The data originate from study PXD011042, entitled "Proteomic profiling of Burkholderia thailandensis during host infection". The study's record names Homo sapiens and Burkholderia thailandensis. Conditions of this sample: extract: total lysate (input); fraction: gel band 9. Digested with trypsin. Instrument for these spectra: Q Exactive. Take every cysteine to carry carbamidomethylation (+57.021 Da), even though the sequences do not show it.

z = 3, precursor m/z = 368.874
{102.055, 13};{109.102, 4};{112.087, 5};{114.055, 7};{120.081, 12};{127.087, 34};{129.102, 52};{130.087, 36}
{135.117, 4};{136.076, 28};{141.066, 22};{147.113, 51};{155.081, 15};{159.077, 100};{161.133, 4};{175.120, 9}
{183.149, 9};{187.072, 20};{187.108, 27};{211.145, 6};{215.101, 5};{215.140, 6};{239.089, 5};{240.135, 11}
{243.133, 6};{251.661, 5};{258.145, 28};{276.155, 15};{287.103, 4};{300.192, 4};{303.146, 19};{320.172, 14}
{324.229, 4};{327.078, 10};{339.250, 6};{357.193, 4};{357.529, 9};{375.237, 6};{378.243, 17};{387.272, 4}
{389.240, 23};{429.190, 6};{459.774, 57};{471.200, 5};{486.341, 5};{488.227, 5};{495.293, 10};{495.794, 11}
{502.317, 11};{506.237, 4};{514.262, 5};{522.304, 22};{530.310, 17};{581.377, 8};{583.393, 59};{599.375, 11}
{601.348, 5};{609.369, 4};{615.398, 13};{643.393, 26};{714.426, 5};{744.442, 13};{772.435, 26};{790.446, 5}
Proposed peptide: DAYRPILEK
ID confidence: very high, 99%
Modified residues: none | Molecular formula: C50H81N13O15 | Theoretical neutral mass: 1103.5975 Da | Share of listed intensity explained: 55% | Protein match: Transaldolase (tal, Q2SZY3) | Organism: Burkholderia thailandensis | Order not fixed by the main ion series: P5-I6
Fragment ions:
y1: 147.113
y2: 276.155
y3: 389.240
y5: 599.375
y5++: 300.192
y6++: 378.243
y7++: 459.774
y8++: 495.293
b2: 187.072
b4: 506.237
y1-H2O: 129.102
y1-NH3: 130.087
y2-H2O: 258.145
b4-H2O: 488.227
a2: 159.077
int PI-CO: 183.149
int PI: 211.145
int LE-CO: 215.140
int LE: 243.133
int YR: 320.172
int PIL: 324.229
int YRPI: 530.310
imm. E: 102.055
imm. R-NH3: 112.087
imm. Y: 136.076
y8++ isotope: 495.794